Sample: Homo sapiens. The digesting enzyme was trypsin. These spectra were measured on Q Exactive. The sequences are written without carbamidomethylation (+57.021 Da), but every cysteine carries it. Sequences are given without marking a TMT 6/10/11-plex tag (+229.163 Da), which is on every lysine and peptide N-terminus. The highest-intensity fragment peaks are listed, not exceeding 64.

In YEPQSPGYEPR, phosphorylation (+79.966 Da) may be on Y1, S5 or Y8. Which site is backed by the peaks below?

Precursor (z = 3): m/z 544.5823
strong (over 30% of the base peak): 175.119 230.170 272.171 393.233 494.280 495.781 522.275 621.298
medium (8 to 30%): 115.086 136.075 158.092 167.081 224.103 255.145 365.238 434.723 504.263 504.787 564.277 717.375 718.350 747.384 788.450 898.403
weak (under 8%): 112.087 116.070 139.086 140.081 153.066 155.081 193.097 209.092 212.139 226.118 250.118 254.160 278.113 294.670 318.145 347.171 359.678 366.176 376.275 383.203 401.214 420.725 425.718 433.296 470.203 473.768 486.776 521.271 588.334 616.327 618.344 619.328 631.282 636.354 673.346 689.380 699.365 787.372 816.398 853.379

When tested against y4+ at 564.277, y5+ at 621.298 and y6+ at 718.350, the placement at S5 holds and the placement at Y8 does not. b1+ at 393.233, b2+ at 522.275 and b4+ at 747.384 can be explained by S5 but not by Y1. Site: S5. Peptide: YEPQS[+79.9663]PGYEPR.

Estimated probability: 0.99
Fragment assignments:
| m/z | ion |
|---|---|
| 522.275 | b2+ |
| 272.171 | y2+ |
| 393.233 | b1+ |
| 621.298 | y5+ |
| 175.119 | y1+ |
| 230.170 | intact tag |
| 494.280 | a2+ |
| 255.145 | y2-NH3+ |
| 136.075 | imm(Y) |
| 564.277 | y4+ |
| 365.238 | a1+ |
| 718.350 | y6+ |
| 158.092 | y1-NH3+ |
| 504.263 | b2-H2O+ |
| 747.384 | b4+ |
| 619.328 | b3+ |
| 787.372 | y7-H3PO4+ |
| 155.081 | int PG |
| 112.087 | imm(R-NH3) |
| 401.214 | y3+ |
| 359.678 | y6++ |
| 226.118 | int PQ |
| 254.160 | y2-H2O+ |
| 318.145 | int PGY |
| 383.203 | y3-H2O+ |